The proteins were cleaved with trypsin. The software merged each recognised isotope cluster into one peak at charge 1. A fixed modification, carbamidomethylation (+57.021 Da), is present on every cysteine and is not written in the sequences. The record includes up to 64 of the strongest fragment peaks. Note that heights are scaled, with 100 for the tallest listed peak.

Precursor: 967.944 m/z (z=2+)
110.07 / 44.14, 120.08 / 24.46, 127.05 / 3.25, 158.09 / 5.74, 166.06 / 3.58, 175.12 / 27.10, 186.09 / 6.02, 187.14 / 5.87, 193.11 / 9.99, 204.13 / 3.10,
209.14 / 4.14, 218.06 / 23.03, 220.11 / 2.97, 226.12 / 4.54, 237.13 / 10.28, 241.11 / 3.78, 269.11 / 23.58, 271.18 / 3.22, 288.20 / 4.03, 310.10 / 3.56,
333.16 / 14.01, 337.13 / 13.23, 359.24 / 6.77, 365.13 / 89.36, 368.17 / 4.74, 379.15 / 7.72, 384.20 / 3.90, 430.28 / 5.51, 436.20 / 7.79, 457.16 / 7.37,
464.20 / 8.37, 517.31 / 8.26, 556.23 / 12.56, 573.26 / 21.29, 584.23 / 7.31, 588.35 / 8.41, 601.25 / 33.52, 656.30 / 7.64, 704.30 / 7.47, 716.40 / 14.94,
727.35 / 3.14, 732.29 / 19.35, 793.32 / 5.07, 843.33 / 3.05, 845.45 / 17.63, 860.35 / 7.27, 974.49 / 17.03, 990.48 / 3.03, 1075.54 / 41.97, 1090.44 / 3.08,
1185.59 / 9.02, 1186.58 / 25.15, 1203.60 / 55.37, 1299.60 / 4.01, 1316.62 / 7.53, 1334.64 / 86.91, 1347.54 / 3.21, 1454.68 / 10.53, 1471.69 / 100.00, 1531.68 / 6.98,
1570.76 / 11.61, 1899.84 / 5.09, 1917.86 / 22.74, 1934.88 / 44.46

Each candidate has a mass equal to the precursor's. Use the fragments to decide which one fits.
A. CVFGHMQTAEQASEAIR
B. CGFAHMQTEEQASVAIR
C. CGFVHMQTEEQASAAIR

CGFVHMQTEEQASAAIR, labeled C.

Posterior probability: 99%
Assignments: y1 +R (175.12), y2 +I (288.20), y3 +A (359.24), y4 +A (430.28), y5 +S (517.31), y6 +A (588.35), y7 +Q (716.40), y8 +E (845.45), y9 +E (974.49), y10 +T (1075.54), y11 +Q (1203.60), y12 +M (1334.64), y13 +H (1471.69), y14 +V (1570.76), b2 +CG (218.06), b3 +F (365.13), b4 +V (464.20), b5 +H (601.25), b6 +M (732.29), b7 +Q (860.35), b9 +TE (1090.44), b11 +EQ (1347.54), y1-NH3 (158.09), y2-NH3 (271.18), y11-H2O (1185.59), y11-NH3 (1186.58), y12-H2O (1316.62), y13-NH3 (1454.68), y13-H2O 2+ (727.35), b7-NH3 (843.33), a3 (337.13), a4 (436.20), a5 (573.26), a6 (704.30), precursor (1934.88), int(VH-CO) (209.14), int(VH) (237.13), int(HM-CO) (241.11), int(HM) (269.11), int(VHM) (368.17), int(FVH) (384.20), imm(H) (110.07), imm(F) (120.08)